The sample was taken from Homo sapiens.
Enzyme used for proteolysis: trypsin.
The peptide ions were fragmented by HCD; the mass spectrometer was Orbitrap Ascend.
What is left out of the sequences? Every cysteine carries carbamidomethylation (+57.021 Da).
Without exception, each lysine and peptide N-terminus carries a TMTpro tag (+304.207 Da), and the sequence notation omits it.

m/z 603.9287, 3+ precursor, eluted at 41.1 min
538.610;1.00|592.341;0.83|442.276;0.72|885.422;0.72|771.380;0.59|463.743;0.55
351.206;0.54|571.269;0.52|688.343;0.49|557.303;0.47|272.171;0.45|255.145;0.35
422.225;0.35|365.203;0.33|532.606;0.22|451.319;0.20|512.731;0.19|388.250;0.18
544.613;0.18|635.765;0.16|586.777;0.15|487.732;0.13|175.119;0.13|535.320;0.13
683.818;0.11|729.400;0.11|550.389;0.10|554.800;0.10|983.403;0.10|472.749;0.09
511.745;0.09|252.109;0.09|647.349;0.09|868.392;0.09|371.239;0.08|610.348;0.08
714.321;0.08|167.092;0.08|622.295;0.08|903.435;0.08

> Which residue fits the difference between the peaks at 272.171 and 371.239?
Observed difference: 99.068. Matching residue: valine (V). Residue mass: 99.068.

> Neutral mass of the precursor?
1808.764 Da = 3 × (m/z − 1.00728).

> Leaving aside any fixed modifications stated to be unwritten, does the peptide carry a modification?
Yes, modified as follows: phosphorylation on T1 and phosphorylation on T6.

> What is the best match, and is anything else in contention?
T[+79.9663]FGHNT[+79.9663]MDAVPR
Match confidence: 99%

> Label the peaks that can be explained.
b3-H3PO4 = 592.341; y4 = 442.276; y8-H3PO4 = 885.422; y7-H3PO4 = 771.380; precursor-H3PO4³⁺ = 571.269; y6 = 688.343; y5 = 557.303; y2 = 272.171; y2-NH3 = 255.145; b5-H3PO4²⁺ = 422.225; b4-H3PO4²⁺ = 365.203; b6-H3PO4²⁺ = 512.731; b8-H3PO4²⁺ = 635.765; y1 = 175.119; b2-H3PO4 = 535.320; b4-H3PO4 = 729.400; y8 = 983.403; y9-H3PO4²⁺ = 511.745; HN internal = 252.109; y3 = 371.239

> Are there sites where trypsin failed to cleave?
There are none.

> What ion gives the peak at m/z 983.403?
Peak at m/z 983.403, assigned y8: the last 8 residues (NTMDAVPR), charge 1+.